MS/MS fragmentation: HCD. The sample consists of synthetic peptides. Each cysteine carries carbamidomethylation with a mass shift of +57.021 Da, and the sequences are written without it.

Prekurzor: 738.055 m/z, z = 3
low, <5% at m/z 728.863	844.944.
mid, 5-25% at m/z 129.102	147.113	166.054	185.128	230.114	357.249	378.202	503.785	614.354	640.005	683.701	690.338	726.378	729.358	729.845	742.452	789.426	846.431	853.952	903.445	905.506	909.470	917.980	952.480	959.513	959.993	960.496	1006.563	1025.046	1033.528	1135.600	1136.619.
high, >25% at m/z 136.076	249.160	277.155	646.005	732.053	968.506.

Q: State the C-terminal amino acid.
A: The residue is lysine (K).

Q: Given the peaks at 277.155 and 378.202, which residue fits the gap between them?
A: gap=101.047; residue=threonine (T); residue mass=101.048

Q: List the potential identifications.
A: YLTQETNKVETYKEQPLK (prob. 99%)

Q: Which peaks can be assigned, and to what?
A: 147.113 (y(1)) | 357.249 (y(3)) | 614.354 (y(5)) | 742.452 (y(6)) | 905.506 (y(7)) | 1006.563 (y(8)) | 503.785 (y(8)++) | 1135.600 (y(9)) | 789.426 (y(13)++) | 853.952 (y(14)++) | 917.980 (y(15)++) | 968.506 (y(16)++) | 646.005 (y(16)+++) | 1025.046 (y(17)++) | 683.701 (y(17)+++) | 277.155 (b(2)) | 378.202 (b(3)) | 1033.528 (b(17)++) | 129.102 (y(1)-H2O) | 844.944 (y(14)-H2O++) | 909.470 (y(15)-NH3++) | 959.993 (y(16)-NH3++) | 249.160 (a(2)) | 732.053 (p-H2O+++) | 230.114 (TQ internal) | 136.076 (immonium Y) | 960.496 (y(16)-NH3++ M+1)